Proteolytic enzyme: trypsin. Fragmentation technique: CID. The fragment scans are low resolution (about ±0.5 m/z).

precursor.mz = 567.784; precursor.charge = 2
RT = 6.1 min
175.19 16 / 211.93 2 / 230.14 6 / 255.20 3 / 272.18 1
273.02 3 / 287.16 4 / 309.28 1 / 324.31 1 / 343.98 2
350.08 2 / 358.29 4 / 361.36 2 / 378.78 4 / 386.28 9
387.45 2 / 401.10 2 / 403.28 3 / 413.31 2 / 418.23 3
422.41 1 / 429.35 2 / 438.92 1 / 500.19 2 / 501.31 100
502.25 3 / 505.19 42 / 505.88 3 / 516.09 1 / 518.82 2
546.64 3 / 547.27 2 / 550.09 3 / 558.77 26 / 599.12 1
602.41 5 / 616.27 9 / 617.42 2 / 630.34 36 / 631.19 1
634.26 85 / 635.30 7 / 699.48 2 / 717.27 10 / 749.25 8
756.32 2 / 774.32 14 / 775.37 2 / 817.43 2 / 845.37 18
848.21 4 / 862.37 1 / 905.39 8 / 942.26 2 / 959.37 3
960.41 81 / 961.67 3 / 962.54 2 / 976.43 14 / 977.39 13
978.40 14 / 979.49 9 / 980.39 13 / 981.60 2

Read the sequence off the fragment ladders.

The 2+ precursor at m/z 567.784 corresponds to a neutral mass of 1133.553 Da.

Starting from water plus a proton (19.018), the y series reads from the C-terminus:
y1 175.19: +156.17 = R
y ion 418.23: +243.04 = maybe D + Q, or E + N, or G + W, or R + S; order not shown
y ion 505.19: +86.96 = S
y ion 634.26: +129.07 = E
y ion 749.25: +114.99 = D
Last y ion to whole peptide (MH+): 385.31 = maybe R, or G + V, after taking off the terminal +229.16; order not shown

The b-ion series, read from the N-terminus, with a start of 1.007 (one proton):
b1 287.16: +286.15 = G with the terminal +229.16
b2 386.28: +99.12 = V
b3 501.31: +115.03 = D
b4 630.34: +129.03 = E
b5 717.27: +86.93 = S
b6 774.32: +57.05 = G
b7 845.37: +71.05 = A
b8 960.41: +115.04 = D
Subtract the last b ion from the whole peptide (MH+, less water): 156.14 = R

Calculated mass 1133.552 Da; matched peptide [TMT6plex]-GVDESGADR.

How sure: 0.99
Assignments: y1 = 175.19, y4 = 418.23, y5 = 505.19, y6 = 634.26, y7 = 749.25, b1 = 287.16, b2 = 386.28, b3 = 501.31, b4 = 630.34, b5 = 717.27, b6 = 774.32, b7 = 845.37, b8 = 960.41, y2-NH3 = 273.02, y4-NH3 = 401.10, y6-H2O = 616.27, b6-H2O = 756.32, a2 = 358.29, a7 = 817.43, precursor-H2O^2 = 558.77, b2 iso1 = 387.45, b3 iso1 = 502.25, y6-H2O iso1 = 617.42, b4 iso1 = 631.19, y6 iso1 = 635.30, b6 iso1 = 775.37